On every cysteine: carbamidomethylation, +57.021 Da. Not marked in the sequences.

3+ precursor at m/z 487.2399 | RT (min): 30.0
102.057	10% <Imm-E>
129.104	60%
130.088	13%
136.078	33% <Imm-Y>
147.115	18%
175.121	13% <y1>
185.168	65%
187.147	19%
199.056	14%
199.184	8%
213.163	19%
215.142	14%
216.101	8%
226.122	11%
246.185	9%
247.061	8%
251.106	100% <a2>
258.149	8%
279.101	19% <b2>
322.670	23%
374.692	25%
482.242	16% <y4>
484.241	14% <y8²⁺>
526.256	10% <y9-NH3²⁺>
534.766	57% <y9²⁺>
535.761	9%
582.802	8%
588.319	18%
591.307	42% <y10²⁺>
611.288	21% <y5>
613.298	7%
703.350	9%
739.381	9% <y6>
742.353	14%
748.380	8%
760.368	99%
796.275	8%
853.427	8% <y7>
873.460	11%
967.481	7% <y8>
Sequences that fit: {"DYITNNKESGYR": "99%"}
Formula: C62H94N18O23 | Precursor mass error: +16.4 ppm | Explained intensity: 41% | Bond coverage: 8 of 11 | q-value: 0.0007 | Order taken from the database: D1-Y2, S9-Y11

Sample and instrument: Sample conditions: material: bacterial cells; medium: meat simulation medium; time: exponential growth phase. Enzyme: trypsin. Spectra were recorded on Q Exactive HF-X using HCD fragmentation.